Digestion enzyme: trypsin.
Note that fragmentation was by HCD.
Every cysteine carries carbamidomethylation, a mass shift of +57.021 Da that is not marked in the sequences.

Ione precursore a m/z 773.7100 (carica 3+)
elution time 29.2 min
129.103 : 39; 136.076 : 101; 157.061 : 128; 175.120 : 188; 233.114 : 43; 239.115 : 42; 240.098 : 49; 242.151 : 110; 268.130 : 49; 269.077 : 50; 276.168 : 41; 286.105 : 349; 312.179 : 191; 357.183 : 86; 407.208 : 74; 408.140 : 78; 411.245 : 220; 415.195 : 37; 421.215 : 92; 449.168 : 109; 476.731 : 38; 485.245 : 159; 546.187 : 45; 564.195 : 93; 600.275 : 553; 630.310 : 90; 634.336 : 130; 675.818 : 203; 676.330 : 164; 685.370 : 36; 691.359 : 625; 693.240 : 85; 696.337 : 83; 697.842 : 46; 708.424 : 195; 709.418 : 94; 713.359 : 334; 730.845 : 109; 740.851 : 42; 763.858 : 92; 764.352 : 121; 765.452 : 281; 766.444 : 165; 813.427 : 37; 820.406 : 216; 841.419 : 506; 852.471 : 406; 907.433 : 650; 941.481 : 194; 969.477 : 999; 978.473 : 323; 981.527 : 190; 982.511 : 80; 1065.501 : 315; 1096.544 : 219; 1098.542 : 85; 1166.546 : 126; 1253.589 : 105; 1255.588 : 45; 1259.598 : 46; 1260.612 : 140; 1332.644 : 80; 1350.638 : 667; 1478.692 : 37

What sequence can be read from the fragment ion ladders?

Precursor record: m/z 773.7100 | charge 3+ | neutral mass 2318.108 Da.

y ladder, starting at 19.018 for water plus a proton, read from the C-terminus:
y1 175.120: +156.102 = R
y2 276.168: +101.048 = T
y3 407.208: +131.040 = M
y? 634.336: +227.128 = possibly A + R, or L/I + N, or Q + V (order not shown)
y? 691.359: +57.023 = G
y? 820.406: +129.047 = E
y? 907.433: +87.027 = S
y? 978.473: +71.040 = A
y? 1065.501: +87.028 = S
y? 1166.546: +101.045 = T
y? 1253.589: +87.043 = S
y? 1350.638: +97.049 = P
y? 1478.692: +128.054 = Q
Remainder from the last y ion to MH+: 840.42 = a stretch that the mass alone does not identify

b series, N-terminal end first, starting from the mass of a proton (1.007):
b? 415.195: +414.188 = a stretch that the mass alone does not identify
b? 600.275: +185.080 = possibly A + N, or G + Q (order not shown)
b? 713.359: +113.084 = L/I
b? 841.419: +128.060 = Q
b? 969.477: +128.058 = Q

These steps get as far as [414.188][185.080]LQQPSTSASEG[227.128]MTR, leaving the gaps open. Each L may be isoleucine.

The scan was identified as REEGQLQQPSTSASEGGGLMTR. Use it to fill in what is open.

The gap of 414.188 is REE, calculated 414.186.
The gap of 185.080 is GQ, calculated 185.080.
The gap of 227.128 is GGL, calculated 227.127.
The peptide's calculated mass is 2318.092 Da.

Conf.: very high, 99%
Matched peaks: {"y1+": 175.12, "y2+": 276.17, "y3+": 407.21, "y6+": 634.34, "y7+": 691.36, "y8+": 820.41, "y9+": 907.43, "y10+": 978.47, "y11+": 1065.50, "y12+": 1166.55, "y13+": 1253.59, "y14+": 1350.64, "y14++": 675.82, "y15+": 1478.69, "b3+": 415.20, "b5+": 600.28, "b6+": 713.36, "b6++": 357.18, "b7+": 841.42, "b7++": 421.22, "b8+": 969.48, "b8++": 485.25, "y15-H2O++": 730.85, "b6-NH3+": 696.34, "b8-NH3++": 476.73, "b13-H2O++": 697.84, "a6+": 685.37, "a7+": 813.43, "a8+": 941.48, "QL internal": 242.15}